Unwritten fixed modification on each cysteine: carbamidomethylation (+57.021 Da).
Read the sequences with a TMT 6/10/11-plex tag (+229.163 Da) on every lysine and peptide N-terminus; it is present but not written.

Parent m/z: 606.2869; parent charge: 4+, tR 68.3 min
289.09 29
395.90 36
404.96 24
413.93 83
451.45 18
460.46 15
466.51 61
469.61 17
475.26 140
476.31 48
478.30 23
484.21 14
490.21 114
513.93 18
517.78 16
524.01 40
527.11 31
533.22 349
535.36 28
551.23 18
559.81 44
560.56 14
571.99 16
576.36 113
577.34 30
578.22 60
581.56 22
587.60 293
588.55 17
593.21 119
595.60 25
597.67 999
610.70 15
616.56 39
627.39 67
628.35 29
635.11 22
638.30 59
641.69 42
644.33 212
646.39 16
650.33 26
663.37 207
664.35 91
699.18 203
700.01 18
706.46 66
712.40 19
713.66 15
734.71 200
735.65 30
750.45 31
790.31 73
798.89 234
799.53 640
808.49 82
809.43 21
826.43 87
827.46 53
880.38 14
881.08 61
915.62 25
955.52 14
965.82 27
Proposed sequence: GHLHDLSEYDAEYSTWNR
Confidence: 99%
Modified residues: only the fixed ones; Theoretical neutral mass: 2421.1188 Da; Error: -0.1 ppm; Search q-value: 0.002; Organism: Homo sapiens; Observed mass: 2421.118 Da
Matched peaks: 413.93 (y6^2), 475.26 (y3), 476.31 (y3+i), 490.21 (b11^3), 533.22 (b12^3), 576.36 (y4), 577.34 (y4+i), 587.60 (b13^3), 663.37 (y5), 664.35 (y5+i), 699.18 (b10^2), 734.71 (b11^2), 798.89 (b12^2), 808.49 (y6-H2O or y13-H2O^2), 826.43 (y6), 827.46 (y6+i)

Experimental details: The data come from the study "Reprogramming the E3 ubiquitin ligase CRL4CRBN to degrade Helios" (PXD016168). This sample is of Homo sapiens origin. Sample details: run type: fraction series; strain: Jurkat; material: cells; health: T-cell acute lymphoblastic leukemia cell line; time: 4 hours; tmt channels: vehicle (DMSO) x3, ALV1 1 µM, ALV2 1 µM; fraction: 15. The proteins had been digested by trypsin. The mass spectrometer used was Orbitrap Fusion Lumos, with CID as the fragmentation method. MS2 resolution: low (0.5 m/z tolerance).